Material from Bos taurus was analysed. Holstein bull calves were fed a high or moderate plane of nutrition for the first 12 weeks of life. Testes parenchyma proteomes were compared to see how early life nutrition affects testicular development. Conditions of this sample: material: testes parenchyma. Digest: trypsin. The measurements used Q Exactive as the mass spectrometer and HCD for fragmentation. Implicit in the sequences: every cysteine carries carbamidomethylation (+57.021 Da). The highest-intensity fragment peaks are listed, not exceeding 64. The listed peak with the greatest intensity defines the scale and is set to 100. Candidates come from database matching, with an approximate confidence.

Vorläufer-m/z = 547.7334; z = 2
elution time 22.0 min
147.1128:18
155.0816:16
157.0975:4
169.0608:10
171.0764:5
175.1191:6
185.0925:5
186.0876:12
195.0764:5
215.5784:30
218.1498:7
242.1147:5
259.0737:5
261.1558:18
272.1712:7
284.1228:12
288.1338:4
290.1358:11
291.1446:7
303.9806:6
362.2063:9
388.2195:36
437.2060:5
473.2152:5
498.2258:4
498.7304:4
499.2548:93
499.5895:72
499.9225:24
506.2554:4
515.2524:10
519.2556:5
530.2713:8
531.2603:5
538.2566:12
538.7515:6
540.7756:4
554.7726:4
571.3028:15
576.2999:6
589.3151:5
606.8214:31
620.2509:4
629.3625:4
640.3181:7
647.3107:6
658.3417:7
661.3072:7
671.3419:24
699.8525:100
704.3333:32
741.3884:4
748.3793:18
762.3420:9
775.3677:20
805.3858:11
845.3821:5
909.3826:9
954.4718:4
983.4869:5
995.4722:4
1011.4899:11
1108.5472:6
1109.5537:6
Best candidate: GQM[Oxidation]TSFHPSS - 90%
Modifications: oxidation on M3; Formula: C45H67N13O17S; Mass error: +2.2 ppm; Share of listed intensity explained: 7%; Cleavages seen: 4 of 9; Protein match: Ethanolamine kinase (CHKB, A0A3Q1MPV1); Protein positions: 443-452; Protein's organism: Bos taurus; Residues whose order the peaks leave open: G1-Q2, S5-H7, P8-S10
Peaks accounted for: 186.0876 b2; 290.1358 y3; 169.0608 b2-NH3; 762.3420 y7; 909.3826 y8; 661.3072 y6; 845.3821 y8-CH4SO